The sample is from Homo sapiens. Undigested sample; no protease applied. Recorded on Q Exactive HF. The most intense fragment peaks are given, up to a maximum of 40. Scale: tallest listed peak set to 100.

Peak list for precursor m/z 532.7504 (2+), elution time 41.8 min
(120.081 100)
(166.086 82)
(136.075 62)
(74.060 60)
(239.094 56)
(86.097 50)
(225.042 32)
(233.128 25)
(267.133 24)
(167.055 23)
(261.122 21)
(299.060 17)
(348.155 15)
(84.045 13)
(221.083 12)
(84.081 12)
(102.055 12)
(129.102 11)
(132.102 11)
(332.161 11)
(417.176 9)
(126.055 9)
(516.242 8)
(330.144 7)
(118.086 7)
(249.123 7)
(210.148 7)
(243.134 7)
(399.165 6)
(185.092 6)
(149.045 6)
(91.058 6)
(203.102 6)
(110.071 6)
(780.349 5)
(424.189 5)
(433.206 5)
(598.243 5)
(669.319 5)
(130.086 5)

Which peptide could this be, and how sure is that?
  YPYSSVTTF: 99%

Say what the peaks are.
immonium T (74.060) | immonium F (120.081) | immonium Y (136.075) | y1 (166.086) | int TT-H2O (185.092) | int TT (203.102) | a2 (233.128) | y2-H2O (249.123) | b2 (261.122) | y2 (267.133) | int PYS-H2O (330.144) | int PYS (348.155) | b3 (424.189) | b5 (598.243) | b7-H2O (780.349)

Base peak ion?
That peak, m/z 120.081, is immonium F: the immonium ion of phenylalanine.

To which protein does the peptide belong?
Pleckstrin homology domain-containing family H member 1 (PLEKHH1, Q9ULM0), residues 1268 to 1276.

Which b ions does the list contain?
b2, b3 and b5.

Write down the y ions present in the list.
y1 and y2.